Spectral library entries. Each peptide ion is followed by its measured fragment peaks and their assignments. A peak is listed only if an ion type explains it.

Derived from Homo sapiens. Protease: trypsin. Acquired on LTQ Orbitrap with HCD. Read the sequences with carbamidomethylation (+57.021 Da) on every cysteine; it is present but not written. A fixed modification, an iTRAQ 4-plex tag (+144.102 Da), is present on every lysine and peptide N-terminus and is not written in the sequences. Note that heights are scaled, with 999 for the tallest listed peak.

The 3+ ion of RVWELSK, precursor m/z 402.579
peak 145.109 I=265 [intact tag]
peak 159.092 I=228 [immonium W]
peak 274.188 I=59 [y1-NH3]
peak 291.214 I=691 [y1]
peak 293.682 I=65 [b3++]
peak 358.203 I=127 [b4++]
peak 360.235 I=82 [y2-H2O]
peak 378.246 I=999 [y2]
peak 383.251 I=76 [b2-NH3]
peak 396.576 I=49 [prec-H2O+++]
peak 400.278 I=49 [b2]
peak 414.746 I=48 [b5++]
peak 491.330 I=258 [y3]
peak 558.364 I=83 [a3]
peak 569.330 I=42 [b3-NH3]
peak 586.356 I=80 [b3]
peak 602.362 I=67 [y4-H2O]
peak 687.405 I=108 [a4]
peak 698.373 I=47 [b4-NH3]
peak 715.400 I=177 [b4]
Conf.: 99%

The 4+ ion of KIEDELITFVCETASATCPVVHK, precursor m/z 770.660
peak 110.071 I=130 [immonium H]
peak 120.081 I=539 [immonium F]
peak 133.043 I=77 [immonium C(cam)]
peak 141.065 I=42 [AS-H2O internal]
peak 145.108 I=106 [intact tag]
peak 159.076 I=36 [AS internal]
peak 169.133 I=64 [PV-CO internal]
peak 197.128 I=81 [PV internal]
peak 209.157 I=45 [b1++]
peak 290.080 I=59 [CE internal]
peak 291.215 I=521 [y1]
peak 330.220 I=139 [b3++]
peak 357.157 I=63 [CPV internal]
peak 373.118 I=115 [CET-H2O internal]
peak 378.729 I=59 [b4-H2O++]
peak 387.734 I=999 [b4++]
peak 391.128 I=71 [CET internal]
peak 410.264 I=113 [y2-H2O]
peak 428.274 I=622 [y2]
peak 433.740 I=40 [y6-NH3++]
peak 442.250 I=43 [y6++]
peak 452.255 I=626 [b5++]
peak 508.797 I=337 [b6++]
peak 527.341 I=188 [y3]
peak 565.339 I=55 [b7++]
peak 571.809 I=46 [y9++]
peak 606.858 I=600 [b8-H2O++]
peak 615.862 I=64 [b8++]
peak 626.410 I=37 [y4]
peak 657.851 I=40 [y11++]
peak 659.432 I=60 [b3]
peak 722.370 I=42 [y12++]
peak 723.463 I=459 [y5]
peak 774.460 I=137 [b4]
peak 903.505 I=123 [b5]
peak 1016.586 I=101 [b6]
Conf.: 99%